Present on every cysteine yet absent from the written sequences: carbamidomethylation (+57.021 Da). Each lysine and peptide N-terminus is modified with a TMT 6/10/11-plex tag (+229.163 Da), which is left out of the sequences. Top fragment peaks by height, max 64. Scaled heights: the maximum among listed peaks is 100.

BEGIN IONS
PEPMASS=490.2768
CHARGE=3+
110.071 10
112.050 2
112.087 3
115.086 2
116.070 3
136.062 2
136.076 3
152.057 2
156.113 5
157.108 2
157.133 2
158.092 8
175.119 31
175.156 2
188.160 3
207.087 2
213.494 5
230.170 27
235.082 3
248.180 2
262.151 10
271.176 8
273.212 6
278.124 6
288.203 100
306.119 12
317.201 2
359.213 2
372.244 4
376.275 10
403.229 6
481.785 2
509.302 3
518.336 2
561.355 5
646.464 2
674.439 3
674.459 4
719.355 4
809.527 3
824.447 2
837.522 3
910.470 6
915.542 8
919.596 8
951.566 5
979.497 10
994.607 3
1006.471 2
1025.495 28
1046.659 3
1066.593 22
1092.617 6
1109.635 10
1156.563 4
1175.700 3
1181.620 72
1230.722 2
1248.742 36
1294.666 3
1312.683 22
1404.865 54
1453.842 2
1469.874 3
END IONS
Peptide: SKYNDDIR, near certain, 99%
Theoretical neutral mass: 1467.8087 Da | Share of listed intensity explained: 48% | Bond coverage: 7 of 7 | Residues whose order the peaks leave open: none
Fragment ions: 112.087 [immonium R-NH3] | 136.076 [immonium Y] | 157.108 [y1-H2O] | 158.092 [y1-NH3] | 175.119 [y1] | 230.170 [cleaved tag] | 271.176 [y2-NH3] | 288.203 [y2] | 317.201 [b1] | 403.229 [y3] | 646.464 [a2] | 674.459 [b2] | 809.527 [a3] | 837.522 [b3] | 951.566 [b4] | 1066.593 [b5] | 1181.620 [b6]

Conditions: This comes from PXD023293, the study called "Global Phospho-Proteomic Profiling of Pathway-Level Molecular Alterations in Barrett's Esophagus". Taxonomy: Homo sapiens. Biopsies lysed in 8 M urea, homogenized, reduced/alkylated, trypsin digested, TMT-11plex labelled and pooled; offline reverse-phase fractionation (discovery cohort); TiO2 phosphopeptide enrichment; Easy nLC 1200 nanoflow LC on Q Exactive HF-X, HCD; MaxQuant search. Sample conditions: material: esophageal biopsy; multiplexed: Barrett's esophagus, paired adjacent normal and non-Barrett's control biopsies. Protein digestion was performed with trypsin. Mass spectrometer used: Q Exactive HF-X. These are deconvoluted peaks, so an ion of higher charge, the precursor included, can appear at its 1+ m/z.